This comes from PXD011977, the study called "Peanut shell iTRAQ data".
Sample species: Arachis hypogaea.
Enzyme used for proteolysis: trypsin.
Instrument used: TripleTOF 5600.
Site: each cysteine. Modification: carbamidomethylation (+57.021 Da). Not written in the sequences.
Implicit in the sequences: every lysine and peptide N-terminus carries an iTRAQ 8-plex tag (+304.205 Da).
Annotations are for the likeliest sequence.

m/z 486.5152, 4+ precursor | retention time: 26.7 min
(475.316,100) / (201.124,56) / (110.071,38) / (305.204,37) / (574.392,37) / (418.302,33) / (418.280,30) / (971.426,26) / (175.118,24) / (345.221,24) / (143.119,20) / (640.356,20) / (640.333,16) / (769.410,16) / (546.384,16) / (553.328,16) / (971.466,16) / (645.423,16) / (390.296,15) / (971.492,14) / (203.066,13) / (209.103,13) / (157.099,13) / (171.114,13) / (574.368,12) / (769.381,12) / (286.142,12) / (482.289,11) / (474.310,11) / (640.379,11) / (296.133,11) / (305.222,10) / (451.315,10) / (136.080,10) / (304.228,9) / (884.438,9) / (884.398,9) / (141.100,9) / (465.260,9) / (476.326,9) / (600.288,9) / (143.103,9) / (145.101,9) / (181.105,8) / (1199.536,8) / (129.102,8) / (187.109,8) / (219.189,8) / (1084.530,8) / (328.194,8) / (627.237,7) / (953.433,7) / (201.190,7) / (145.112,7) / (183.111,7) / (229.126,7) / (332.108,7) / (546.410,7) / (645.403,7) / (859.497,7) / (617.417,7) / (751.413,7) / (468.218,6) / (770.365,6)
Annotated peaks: 110.071 [imm(H)], 129.102 [internal GV-28], 143.119 [internal VA-28], 157.099 [internal GV], 171.114 [internal VA], 175.118 [y1], 181.105 [internal AH-28], 183.111 [internal LS-18], 201.124 [internal LS], 203.066 [internal SD], 209.103 [internal AH], 286.142 [internal AVD], 296.133 [internal SAH], 328.194 [y3-17], 332.108 [internal SDE], 345.221 [y3], 390.296 [a1], 418.302 [b1], 465.260 [y4-17], 475.316 [b2], 476.326 [b2 13C], 482.289 [y4], 546.384 [a3], 553.328 [y5], 574.392 [b3], 600.288 [y11^2], 640.356 [y6], 645.423 [b4], 751.413 [y7-18], 769.381 [y7], 859.497 [b6], 884.438 [y8], 953.433 [y9-18], 971.466 [y9], 1084.530 [y10], 1199.536 [y11]
Top hit: IGVAVDLSDESAHAVR
Match confidence: 99%
Mods: only the fixed ones
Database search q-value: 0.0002
From protein: UspA domain-containing protein (Ahy_B08g092864, A0A444Y4T5)
Protein positions: 40-55
Taxon: Arachis hypogaea
Order not fixed by the main ion series: A14-V15